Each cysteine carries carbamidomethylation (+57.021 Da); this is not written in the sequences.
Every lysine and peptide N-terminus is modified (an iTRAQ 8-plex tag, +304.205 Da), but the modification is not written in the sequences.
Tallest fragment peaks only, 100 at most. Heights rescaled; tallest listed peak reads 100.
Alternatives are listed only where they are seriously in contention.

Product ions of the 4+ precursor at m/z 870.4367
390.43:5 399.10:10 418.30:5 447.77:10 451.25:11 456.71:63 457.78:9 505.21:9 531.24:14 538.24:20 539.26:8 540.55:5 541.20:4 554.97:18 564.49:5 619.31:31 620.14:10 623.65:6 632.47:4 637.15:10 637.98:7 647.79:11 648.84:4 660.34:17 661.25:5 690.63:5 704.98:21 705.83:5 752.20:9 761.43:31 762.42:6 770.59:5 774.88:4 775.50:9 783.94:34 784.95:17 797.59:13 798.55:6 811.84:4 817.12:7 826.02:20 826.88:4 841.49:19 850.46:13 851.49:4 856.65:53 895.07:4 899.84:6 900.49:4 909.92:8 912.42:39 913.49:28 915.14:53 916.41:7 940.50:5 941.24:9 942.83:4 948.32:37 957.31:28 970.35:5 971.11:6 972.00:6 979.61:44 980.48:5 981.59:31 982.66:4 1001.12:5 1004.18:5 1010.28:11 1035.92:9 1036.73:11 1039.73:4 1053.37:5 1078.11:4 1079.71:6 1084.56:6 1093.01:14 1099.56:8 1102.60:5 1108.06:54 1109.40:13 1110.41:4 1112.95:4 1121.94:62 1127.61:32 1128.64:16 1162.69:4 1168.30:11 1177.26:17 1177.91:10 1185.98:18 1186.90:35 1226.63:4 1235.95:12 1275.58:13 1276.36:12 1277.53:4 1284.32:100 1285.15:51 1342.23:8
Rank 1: LIEHDPVEGNLEFDSTNHPDYDVSK
Confidence: very high, 99%
Other candidates: none
PTMs: only the fixed ones | Chemical formula: C139[13C]14H232N38[15N]2O52 | Theoretical neutral mass: 3477.7150 Da | Error: +0.8 ppm | Matched intensity: 63% | Backbone bonds with an ion: 20 of 24 | Source protein: Signal recognition particle subunit SRP14 (SRP14, P38985) | Location: 37-61 | Species: Saccharomyces cerevisiae | Precursor neutral mass: 3477.718 Da | Order not shown by the fragments: S15-N17, P19-Y21
What each peak is: 399.10 b4++; 418.30 b1; 451.25 y1; 456.71 b5++; 505.21 b6++; 531.24 b2; 538.24 y2; 539.26 y2 iso1; 554.97 b7++; 619.31 b8++; 637.15 y3; 660.34 b3; 661.25 b3 iso1; 704.98 b10++; 752.20 y4; 761.43 b11++; 783.94 y11++; 797.59 b4; 798.55 b4 iso1; 826.02 b12++; 841.49 y12++; 856.65 y20+++; 912.42 b5; 913.49 b5 iso1; 915.14 y13++; 957.31 b14++; 979.61 y14++; 1010.28 b24+++; 1035.92 y15++; 1093.01 y16++; 1108.06 b17++; 1121.94 y17++; 1127.61 y7; 1128.64 y7 iso1; 1185.98 y18++; 1235.95 y19++; 1284.32 y20++

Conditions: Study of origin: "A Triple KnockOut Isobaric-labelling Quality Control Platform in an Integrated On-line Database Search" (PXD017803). The sample analysed here came from Saccharomyces cerevisiae. The enzyme used for digestion was trypsin. Fragmentation = CID. Fragment tolerance: 0.5 m/z.